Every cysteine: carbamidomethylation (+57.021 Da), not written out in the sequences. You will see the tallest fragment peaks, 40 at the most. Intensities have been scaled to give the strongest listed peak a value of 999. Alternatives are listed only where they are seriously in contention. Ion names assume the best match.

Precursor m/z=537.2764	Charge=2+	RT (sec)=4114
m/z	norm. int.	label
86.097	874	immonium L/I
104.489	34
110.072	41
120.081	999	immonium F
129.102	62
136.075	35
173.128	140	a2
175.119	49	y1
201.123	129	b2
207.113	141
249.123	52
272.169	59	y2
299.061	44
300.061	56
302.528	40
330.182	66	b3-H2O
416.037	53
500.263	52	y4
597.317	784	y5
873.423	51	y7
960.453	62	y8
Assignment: ISFEPPMPR
Assignment confidence: very strong, 99%
PTMs: none | Calculated mass: 1072.5376 Da | Matched intensity: 85% | Bond coverage: 6 of 8 | Neutral mass: 1072.538 Da | Order taken from the database: F3-E4, P6-M7

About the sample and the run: Derived from Microbacterium sp. LEw-1055. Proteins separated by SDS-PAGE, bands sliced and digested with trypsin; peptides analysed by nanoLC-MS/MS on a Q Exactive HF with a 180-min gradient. Experimental condition: strain: Viu22. The proteins underwent trypsin digestion. Instrument used: Q Exactive HF.